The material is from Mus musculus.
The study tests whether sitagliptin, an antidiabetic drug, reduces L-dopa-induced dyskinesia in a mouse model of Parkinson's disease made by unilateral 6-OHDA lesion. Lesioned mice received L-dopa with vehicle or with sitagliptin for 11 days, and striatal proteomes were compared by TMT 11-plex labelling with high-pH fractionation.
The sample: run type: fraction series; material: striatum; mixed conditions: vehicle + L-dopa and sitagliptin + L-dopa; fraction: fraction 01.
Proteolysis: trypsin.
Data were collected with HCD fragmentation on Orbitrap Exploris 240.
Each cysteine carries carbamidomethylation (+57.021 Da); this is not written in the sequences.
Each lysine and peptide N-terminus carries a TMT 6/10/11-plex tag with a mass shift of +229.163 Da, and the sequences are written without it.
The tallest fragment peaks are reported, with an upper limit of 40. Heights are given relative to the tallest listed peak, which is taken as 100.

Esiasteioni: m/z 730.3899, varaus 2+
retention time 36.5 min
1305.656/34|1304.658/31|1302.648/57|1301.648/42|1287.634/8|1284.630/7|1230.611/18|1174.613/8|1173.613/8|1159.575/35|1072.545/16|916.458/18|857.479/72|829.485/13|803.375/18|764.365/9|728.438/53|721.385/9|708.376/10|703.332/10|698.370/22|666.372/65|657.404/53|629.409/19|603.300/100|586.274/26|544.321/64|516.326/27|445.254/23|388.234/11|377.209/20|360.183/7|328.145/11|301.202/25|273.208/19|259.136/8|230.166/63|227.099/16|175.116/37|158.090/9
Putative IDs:
1. ASGVIAEPETTR, 99%
Formula: C59[13C]4H107N16[15N]O22
Precursor error: -15.7 ppm
Share of listed intensity explained: 70%
Bond coverage: 9 of 11
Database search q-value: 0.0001
From protein: Protein phosphatase Mn(2+)-dependent 1K (Ppm1k, Q8BXN7)
Residues: 271-282
Organism: Mus musculus
Residues the ladder does not order: P8-E9
Annotated peaks:
1305.656/34 "?"|1304.658/31 "?"|1302.648/57 "?"|1301.648/42 "?"|1287.634/8 "?"|1284.630/7 "?"|1230.611/18 "?"|1174.613/8 "?"|1173.613/8 "?"|1159.575/35 "y11"|1072.545/16 "y10"|916.458/18 "y8"|857.479/72 "b7"|829.485/13 "a7"|803.375/18 "y7"|764.365/9 "?"|728.438/53 "b6"|721.385/9 "precursor-H2O^2"|708.376/10 "?"|703.332/10 "?"|698.370/22 "?"|666.372/65 "?"|657.404/53 "b5"|629.409/19 "a5"|603.300/100 "y5"|586.274/26 "y5-NH3"|544.321/64 "b4"|516.326/27 "a4"|445.254/23 "b3"|388.234/11 "b2"|377.209/20 "y3"|360.183/7 "y3-NH3"|328.145/11 "int PET"|301.202/25 "b1"|273.208/19 "a1"|259.136/8 "y2-NH3"|230.166/63 "tag ion"|227.099/16 "int EP"|175.116/37 "y1"|158.090/9 "y1-NH3"